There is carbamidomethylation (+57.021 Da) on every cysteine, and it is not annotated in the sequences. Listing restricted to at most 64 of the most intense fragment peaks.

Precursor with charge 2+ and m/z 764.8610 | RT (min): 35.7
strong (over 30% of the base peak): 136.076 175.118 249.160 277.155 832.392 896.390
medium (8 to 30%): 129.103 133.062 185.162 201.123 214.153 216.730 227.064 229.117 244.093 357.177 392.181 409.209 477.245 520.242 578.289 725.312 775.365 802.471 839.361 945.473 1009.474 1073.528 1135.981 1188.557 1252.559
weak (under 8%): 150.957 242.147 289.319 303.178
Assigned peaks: {"immonium Y": 136.076, "y1": 175.118, "int(LD-28)": 201.123, "int(LD)": 229.117, "int(DQ)": 244.093, "a2": 249.160, "b2": 277.155, "y2": 303.178, "int(LDQ)": 357.177, "b3": 392.181, "y4": 477.245, "b4": 520.242, "y5": 578.289, "y7-64": 775.365, "y8-64": 832.392, "y7": 839.361, "y8": 896.390, "y9-64": 945.473, "y9": 1009.474, "y10-64": 1073.528, "y11-64": 1188.557, "y11": 1252.559}
Possible peptides: {"YLDQIGNM[+15.9949]TSSQR": "90%"}
Mods: oxidation on M8; Precursor mass error: +5.7 ppm; Matched intensity: 84%; Cleavages seen: 9 of 12; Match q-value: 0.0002; Protein match: LIM domain only protein 7 (LMO7, Q8WWI1); Species: Homo sapiens; Precursor neutral mass: 1527.707 Da; Residues the ladder does not order: Y1-L2, N7-M8

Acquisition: Organism of origin: Homo sapiens. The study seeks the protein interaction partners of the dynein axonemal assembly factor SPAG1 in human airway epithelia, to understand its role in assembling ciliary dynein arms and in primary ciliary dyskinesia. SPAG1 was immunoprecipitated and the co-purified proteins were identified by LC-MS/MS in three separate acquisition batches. The protease here was trypsin. Precursors were fragmented using HCD; instrument: Q Exactive HF.